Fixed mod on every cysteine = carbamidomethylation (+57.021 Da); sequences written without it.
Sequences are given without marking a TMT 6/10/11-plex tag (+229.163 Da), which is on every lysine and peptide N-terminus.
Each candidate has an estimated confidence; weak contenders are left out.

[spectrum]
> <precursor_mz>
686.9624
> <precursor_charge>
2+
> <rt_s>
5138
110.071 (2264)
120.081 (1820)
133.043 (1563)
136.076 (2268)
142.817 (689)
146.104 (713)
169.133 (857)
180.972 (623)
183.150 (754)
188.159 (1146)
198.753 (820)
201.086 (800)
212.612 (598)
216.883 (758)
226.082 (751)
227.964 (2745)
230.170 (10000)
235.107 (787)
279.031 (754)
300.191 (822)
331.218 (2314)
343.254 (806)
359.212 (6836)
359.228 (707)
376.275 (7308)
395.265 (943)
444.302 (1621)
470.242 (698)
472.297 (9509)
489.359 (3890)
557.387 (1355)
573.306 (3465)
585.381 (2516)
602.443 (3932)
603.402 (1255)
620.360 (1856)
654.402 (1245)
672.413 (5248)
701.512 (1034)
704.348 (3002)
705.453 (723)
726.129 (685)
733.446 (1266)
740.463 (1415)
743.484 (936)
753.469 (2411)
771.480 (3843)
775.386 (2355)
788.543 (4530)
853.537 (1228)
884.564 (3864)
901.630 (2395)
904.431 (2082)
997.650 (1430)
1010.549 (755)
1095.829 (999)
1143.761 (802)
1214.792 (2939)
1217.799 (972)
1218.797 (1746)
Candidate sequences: {"ELISVLIK": "99%"}
Precursor error: -0.3 ppm; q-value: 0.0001; Species: Drosophila melanogaster; Observed mass: 1371.910 Da; Order taken from the database: none
Identified fragments:
intact tag: 230.170
internal ISV: 300.191
a1: 331.218
b1: 359.212
y1: 376.275
a2: 444.302
b2: 472.297
y2: 489.359
a3: 557.387
b3: 585.381
y3: 602.443
b4-H2O: 654.402
b4: 672.413
y4: 701.512
a5: 743.484
b5-H2O: 753.469
b5: 771.480
y5: 788.543
b6: 884.564
y6: 901.630
b7: 997.650

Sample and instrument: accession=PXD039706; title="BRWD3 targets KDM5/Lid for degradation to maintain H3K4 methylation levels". Material from Drosophila melanogaster was analysed. The sample: material: embryos; time: 18-24 h after egg laying; extract: anti-HA immunoprecipitation; mixed conditions: BRWD3-HA IP and Oregon-R control IP, 3 replicates each. Protease: trypsin. How were the spectra acquired? On Orbitrap Fusion, using HCD.